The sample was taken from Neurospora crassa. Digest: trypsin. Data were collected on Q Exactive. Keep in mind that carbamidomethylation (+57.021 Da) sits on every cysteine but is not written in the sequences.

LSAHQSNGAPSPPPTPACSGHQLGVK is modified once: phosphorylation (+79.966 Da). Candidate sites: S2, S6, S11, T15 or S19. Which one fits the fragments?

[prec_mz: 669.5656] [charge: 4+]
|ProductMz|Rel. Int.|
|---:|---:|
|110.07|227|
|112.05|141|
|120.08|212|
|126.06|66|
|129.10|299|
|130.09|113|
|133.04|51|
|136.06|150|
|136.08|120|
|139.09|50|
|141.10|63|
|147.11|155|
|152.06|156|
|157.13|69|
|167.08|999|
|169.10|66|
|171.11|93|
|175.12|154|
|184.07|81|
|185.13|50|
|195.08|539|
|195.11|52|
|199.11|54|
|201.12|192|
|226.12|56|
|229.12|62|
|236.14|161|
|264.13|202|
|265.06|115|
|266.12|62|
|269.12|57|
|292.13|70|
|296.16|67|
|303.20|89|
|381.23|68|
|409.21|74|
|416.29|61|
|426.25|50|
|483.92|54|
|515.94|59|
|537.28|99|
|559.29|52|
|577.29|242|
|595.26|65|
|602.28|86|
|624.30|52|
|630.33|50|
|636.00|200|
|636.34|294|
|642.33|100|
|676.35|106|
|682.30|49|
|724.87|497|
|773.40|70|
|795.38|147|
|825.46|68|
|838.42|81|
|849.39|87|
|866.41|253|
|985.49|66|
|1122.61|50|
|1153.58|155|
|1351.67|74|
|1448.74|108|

It is on S11, making the peptide LSAHQSNGAPS(ph)PPPTPACSGHQLGVK. Looking at y13^2 at 676.35, y14^2 at 724.87 and y14 at 1448.74, the match is with S11, not with T15. Localization to S11 is in line with b8 at 795.38 and b9 at 866.41; localization to S6 is not. Fits S11, not S19: y11^2 at 577.29, y14^2 at 724.87 and y14 at 1448.74.

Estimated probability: 99%
Identified fragments: 724.87 -> y14^2, 129.10 -> y1-H2O, 866.41 -> b9, 577.29 -> y11^2, 110.07 -> imm(H), 201.12 -> b2, 1153.58 -> y11, 147.11 -> y1, 795.38 -> b8, 130.09 -> y1-NH3, 1448.74 -> y14, 676.35 -> y13^2, 537.28 -> b5, 303.20 -> y3, 849.39 -> b9-NH3, 838.42 -> a9, 1351.67 -> y13, 773.40 -> y15^2, 825.46 -> y8, 296.16 -> internal PPT, 985.49 -> y9, 416.29 -> y4, 515.94 -> y15^3, 226.12 -> internal GAP, 133.04 -> imm(C(cam))